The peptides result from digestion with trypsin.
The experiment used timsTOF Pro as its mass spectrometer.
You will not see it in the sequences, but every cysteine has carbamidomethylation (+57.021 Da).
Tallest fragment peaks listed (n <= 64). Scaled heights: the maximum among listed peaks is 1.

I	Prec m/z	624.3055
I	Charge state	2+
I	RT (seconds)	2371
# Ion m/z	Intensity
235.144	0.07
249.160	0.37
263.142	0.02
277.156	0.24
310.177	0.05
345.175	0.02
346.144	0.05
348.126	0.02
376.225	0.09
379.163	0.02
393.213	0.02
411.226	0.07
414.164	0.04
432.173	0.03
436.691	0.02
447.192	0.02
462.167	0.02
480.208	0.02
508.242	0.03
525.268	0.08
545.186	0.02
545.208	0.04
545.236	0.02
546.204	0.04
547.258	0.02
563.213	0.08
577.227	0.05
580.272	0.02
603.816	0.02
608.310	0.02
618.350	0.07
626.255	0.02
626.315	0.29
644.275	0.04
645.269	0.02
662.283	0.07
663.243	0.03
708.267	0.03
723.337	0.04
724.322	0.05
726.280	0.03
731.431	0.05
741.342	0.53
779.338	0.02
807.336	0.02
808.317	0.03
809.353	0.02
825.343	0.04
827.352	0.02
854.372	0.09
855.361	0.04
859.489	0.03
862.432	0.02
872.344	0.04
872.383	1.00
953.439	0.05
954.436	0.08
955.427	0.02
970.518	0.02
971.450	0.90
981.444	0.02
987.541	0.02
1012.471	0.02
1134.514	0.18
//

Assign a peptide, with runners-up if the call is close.
LYVMDTNTYK (secure, 99%)

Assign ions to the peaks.
310.177 is y2, 411.226 is y3, 525.268 is y4, 626.315 is y5, 741.342 is y6, 872.383 is y7, 436.691 is y7^2, 971.450 is y8, 1134.514 is y9, 277.156 is b2, 376.225 is b3, 723.337 is b6, 393.213 is y3-18, 508.242 is y4-17, 608.310 is y5-18, 724.322 is y6-17, 854.372 is y7-18, 855.361 is y7-17, 953.439 is y8-18, 249.160 is a2, 346.144 is int VMD, 379.163 is int NTY, 432.173 is int DTNT, 447.192 is int VMDT, 462.167 is int MDTN, 480.208 is int TNTY